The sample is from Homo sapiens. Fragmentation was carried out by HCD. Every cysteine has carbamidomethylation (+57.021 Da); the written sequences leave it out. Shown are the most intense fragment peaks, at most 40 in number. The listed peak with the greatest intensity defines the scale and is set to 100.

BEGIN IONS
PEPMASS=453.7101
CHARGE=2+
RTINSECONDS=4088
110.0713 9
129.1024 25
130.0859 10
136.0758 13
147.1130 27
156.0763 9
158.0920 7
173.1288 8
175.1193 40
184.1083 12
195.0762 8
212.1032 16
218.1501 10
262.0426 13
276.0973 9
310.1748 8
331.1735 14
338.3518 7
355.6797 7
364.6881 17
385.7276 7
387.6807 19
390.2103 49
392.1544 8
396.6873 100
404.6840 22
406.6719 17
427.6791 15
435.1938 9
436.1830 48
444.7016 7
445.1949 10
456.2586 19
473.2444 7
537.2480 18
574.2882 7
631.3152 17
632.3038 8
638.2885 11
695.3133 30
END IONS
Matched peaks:
175.12	y1 +R
390.21	y4 +GAS
537.25	y5 +M[+15.9949]
638.29	y6 +T
695.31	y7 +G
396.69	y8^2 +P
212.10	b2 +NP
158.09	y1-17
473.24	y5-64
631.32	y7-64
364.69	y8-64^2
387.68	y8-18^2
195.08	b2-17
184.11	a2
444.70	precursor-18^2
445.19	precursor-17^2
Putative IDs:
1) NPGTM[+15.9949]GASR (confidence 99%)
PTMs: oxidation on M5; Chemical formula: C34H59N13O14S; Theoretical neutral mass: 905.4025 Da; Matched intensity: 53%; Order not shown by the fragments: G6-S8